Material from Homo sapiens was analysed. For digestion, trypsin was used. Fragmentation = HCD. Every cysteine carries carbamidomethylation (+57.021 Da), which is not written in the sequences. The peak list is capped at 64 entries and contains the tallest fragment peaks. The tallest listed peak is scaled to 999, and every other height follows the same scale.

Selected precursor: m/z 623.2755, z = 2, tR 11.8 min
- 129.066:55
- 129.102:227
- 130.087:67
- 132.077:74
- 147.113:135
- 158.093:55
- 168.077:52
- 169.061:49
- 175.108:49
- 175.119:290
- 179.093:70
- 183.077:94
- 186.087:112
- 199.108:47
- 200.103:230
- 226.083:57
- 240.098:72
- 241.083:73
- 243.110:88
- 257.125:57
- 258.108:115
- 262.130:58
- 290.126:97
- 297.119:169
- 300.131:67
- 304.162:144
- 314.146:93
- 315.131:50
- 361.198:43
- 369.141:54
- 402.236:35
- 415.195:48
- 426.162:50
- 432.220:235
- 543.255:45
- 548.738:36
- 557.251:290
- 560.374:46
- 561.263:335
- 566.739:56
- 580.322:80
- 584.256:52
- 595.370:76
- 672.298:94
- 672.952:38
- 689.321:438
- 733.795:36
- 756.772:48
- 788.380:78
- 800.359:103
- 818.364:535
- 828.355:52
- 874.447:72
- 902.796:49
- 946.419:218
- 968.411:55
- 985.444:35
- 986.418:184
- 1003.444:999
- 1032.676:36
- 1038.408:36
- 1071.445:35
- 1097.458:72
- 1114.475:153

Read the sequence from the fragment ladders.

The precursor m/z of 623.2755 at charge 2+ translates to a neutral mass of 1244.536 Da.

y series, C-terminal residue first, counted from water plus a proton (19.018):
y1 175.119: +156.101 = R
y2 304.162: +129.043 = E
y3 432.220: +128.058 = Q
y4 561.263: +129.043 = E
y5 689.321: +128.058 = Q
y6 818.364: +129.043 = E
y7 946.419: +128.055 = Q
y8 1003.444: +57.025 = G
Subtract the last y ion from the whole peptide (MH+): 242.10 = a gap that may be N + Q (this step gives no order)

The b series goes from the N-terminus, and its starting value is a proton (1.007):
b2 243.110: +242.103 = a gap that may be N + Q (this step gives no order)
b3 300.131: +57.021 = G

Putting the steps together: <242.103>GQEQEQER. This is not a full sequence.

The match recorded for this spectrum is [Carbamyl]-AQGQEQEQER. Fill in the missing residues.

The gap of 242.103 is [Carbamyl]-AQ, calculated 242.102.
Whole peptide: calculated 1244.538 Da, measured 1244.536.

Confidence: 0.99
Peak identities:
  158.09 y1-NH3
  175.12 y1
  186.09 int(QG)
  226.08 b2-NH3
  240.10 int(QE-H2O)
  243.11 b2
  258.11 int(QE)
  297.12 int(GQE-H2O)
  300.13 b3
  304.16 y2
  314.15 int(QGQ)
  315.13 int(GQE)
  415.20 y3-NH3
  432.22 y3
  543.26 y4-H2O
  557.25 y9-H2O++
  561.26 y4
  672.30 y5-NH3
  689.32 y5
  800.36 y6-H2O
  818.36 y6
  946.42 y7
  986.42 y8-NH3
  1003.44 y8
  1114.48 y9-NH3